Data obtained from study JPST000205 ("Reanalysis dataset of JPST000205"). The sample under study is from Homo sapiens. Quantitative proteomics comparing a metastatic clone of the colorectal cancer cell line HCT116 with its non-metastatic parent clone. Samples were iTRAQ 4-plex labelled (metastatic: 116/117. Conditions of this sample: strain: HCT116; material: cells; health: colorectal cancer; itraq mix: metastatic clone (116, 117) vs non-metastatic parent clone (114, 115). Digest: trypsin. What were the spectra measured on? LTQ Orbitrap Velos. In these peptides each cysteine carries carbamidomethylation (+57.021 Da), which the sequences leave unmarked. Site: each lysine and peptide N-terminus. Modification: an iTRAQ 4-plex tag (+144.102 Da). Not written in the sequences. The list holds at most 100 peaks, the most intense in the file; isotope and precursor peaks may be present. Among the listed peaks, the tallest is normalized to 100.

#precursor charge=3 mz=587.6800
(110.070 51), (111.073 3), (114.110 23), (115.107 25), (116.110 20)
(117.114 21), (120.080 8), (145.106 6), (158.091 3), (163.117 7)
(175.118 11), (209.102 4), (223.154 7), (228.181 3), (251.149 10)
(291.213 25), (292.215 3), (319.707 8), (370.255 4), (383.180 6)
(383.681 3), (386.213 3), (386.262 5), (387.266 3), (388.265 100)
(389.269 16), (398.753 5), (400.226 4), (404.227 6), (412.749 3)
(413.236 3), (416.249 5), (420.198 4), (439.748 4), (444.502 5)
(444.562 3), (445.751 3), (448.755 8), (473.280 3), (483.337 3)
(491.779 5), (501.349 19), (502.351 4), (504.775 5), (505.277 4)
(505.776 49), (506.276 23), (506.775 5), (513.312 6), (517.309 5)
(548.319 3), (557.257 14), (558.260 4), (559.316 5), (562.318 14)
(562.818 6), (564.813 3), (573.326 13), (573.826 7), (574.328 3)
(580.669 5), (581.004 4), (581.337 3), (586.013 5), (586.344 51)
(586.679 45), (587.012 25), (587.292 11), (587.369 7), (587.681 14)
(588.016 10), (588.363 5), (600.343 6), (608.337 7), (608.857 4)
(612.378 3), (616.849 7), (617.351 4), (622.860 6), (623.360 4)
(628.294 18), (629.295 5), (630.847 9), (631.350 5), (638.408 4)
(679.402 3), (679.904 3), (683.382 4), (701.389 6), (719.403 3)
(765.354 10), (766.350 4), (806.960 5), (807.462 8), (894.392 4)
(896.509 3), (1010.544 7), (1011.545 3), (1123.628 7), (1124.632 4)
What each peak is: 110.070 [Imm-H]; 111.073 [Imm-H+i]; 114.110 [tag reporter]; 115.107 [tag reporter]; 116.110 [tag reporter]; 117.114 [tag reporter]; 145.106 [whole tag]; 223.154 [internal-LH-CO]; 251.149 [internal-LH]; 291.213 [y1]; 292.215 [y1+i]; 319.707 [y4(2+)]; 370.255 [y2-H2O]; 388.265 [y2]; 389.269 [y2+i]; 413.236 [b5(2+)]; 439.748 [b6-H2O(2+)]; 448.755 [b6(2+)]; 483.337 [y3-H2O]; 501.349 [y3]; 502.351 [y3+i]; 505.776 [b7(2+)]; 506.276 [b7(2+)+i]; 506.775 [b7(2+)+2i]; 562.318 [b8(2+)]; 562.818 [b8(2+)+i]; 587.681 [p(3+)]; 588.016 [p(3+)+i]; 630.847 [b9(2+)]; 631.350 [b9(2+)+i]; 638.408 [y4]; 807.462 [b5-H2O]; 896.509 [b6]; 1010.544 [b7]; 1011.545 [b7+i]; 1123.628 [b8]; 1124.632 [b8+i]
Peptide matches:
1. KYASSANLHLPK (very strong)
Mass error: -7.3 ppm; Explained intensity: 55%; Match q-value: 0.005; Precursor neutral mass: 1760.018 Da